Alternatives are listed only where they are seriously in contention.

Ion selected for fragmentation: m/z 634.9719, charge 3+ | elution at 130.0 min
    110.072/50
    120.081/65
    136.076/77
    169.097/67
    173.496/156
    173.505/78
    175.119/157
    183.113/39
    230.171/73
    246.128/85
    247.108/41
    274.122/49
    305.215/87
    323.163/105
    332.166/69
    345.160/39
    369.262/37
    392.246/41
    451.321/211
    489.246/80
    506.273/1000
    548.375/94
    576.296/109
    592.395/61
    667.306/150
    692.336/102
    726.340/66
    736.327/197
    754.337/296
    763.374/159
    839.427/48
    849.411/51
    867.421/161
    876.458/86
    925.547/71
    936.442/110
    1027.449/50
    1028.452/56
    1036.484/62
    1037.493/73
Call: [TMTpro]-SDC[Carbamidomethyl]SLC[Carbamidomethyl]LAADPAYR, probability 0.99
Error: +0.1 ppm
Bond coverage: 9 of 13
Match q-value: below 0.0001
Neutral mass: 1901.894 Da
Peak assignments:
    110.072/50 <unassigned>
    120.081/65 <unassigned>
    136.076/77 <imm. Y>
    169.097/67 <internal-PA>
    173.496/156 <unassigned>
    173.505/78 <unassigned>
    175.119/157 <y(1)>
    183.113/39 <unassigned>
    230.171/73 <unassigned>
    246.128/85 <internal-LC[Carbamidomethyl]-CO>
    247.108/41 <unassigned>
    274.122/49 <internal-LC[Carbamidomethyl]>
    305.215/87 <intact tag>
    323.163/105 <unassigned>
    332.166/69 <unassigned>
    345.160/39 <internal-C[Carbamidomethyl]LA>
    369.262/37 <unassigned>
    392.246/41 <b(1)>
    451.321/211 <unassigned>
    489.246/80 <y(4)-NH3>
    506.273/1000 <y(4)>
    548.375/94 <unassigned>
    576.296/109 <unassigned>
    592.395/61 <unassigned>
    667.306/150 <b(3)>
    692.336/102 <y(6)>
    726.340/66 <a(4)>
    736.327/197 <b(4)-H2O>
    754.337/296 <b(4)>
    763.374/159 <y(7)>
    839.427/48 <a(5)>
    849.411/51 <b(5)-H2O>
    867.421/161 <b(5)>
    876.458/86 <y(8)>
    925.547/71 <unassigned>
    936.442/110 <unassigned>
    1027.449/50 <b(6)>
    1028.452/56 <b(6) M+1>
    1036.484/62 <y(9)>
    1037.493/73 <y(9) M+1>

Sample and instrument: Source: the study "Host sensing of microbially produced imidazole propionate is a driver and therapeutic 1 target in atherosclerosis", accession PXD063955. The sample under study is from Mus musculus. Protein cleavage by trypsin. Instrument and fragmentation method: Orbitrap Fusion, HCD.